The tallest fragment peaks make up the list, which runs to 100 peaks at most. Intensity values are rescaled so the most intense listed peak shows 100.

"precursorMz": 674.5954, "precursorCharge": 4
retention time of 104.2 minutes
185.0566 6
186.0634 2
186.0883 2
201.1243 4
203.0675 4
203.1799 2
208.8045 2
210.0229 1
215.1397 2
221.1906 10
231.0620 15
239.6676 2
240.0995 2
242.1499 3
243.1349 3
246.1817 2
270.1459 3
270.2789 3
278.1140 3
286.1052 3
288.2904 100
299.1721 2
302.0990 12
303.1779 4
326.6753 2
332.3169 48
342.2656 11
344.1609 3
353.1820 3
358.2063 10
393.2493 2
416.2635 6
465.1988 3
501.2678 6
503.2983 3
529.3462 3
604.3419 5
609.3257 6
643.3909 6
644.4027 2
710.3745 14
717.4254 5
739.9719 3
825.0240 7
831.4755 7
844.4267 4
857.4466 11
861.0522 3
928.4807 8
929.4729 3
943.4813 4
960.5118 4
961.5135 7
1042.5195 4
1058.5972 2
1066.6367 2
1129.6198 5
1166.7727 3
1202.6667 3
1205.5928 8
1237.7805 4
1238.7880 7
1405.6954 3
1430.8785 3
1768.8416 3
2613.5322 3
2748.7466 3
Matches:
1. ISSVNPYTVLESSIYNAFTSEFVK, 0.50
2. LSSVNPYTVLESSIYNAFTSEFVK, 0.50
The sequence fits with Ile and with Leu.
Fragment matches, assuming the first: {"b2": 201.1243, "y2": 246.1817, "b3-H2O": 270.1459, "y3": 393.2493, "b5": 501.2678, "y5": 609.3257, "y6": 710.3745, "b8-H2O": 844.4267, "y7": 857.4466, "y8": 928.4807, "b9-H2O": 943.4813, "b9": 961.5135, "y9": 1042.5195, "y10": 1205.5928, "y12": 1405.6954}

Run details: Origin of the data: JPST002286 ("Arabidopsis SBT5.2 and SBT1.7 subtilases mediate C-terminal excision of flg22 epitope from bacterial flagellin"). Apoplastic fluid or o-chlorophenol-extracted culture medium proteins (or gel pieces) reduced with TCEP, alkylated, Lys-C/trypsin digested, C18 desalted; flagellin digests extracted without trypsin. Nano-LC C18, Q Exactive DDA, HCD top10. Sample details: organism: Arabidopsis thaliana; strain: Columbia; material: submerged culture medium; genotype: wild type; medium: B5 liquid medium with 1% sucrose; extract: Lys-C/trypsin digest. The proteins had been digested by trypsin. Fragmentation was carried out by HCD, with Q Exactive as the instrument.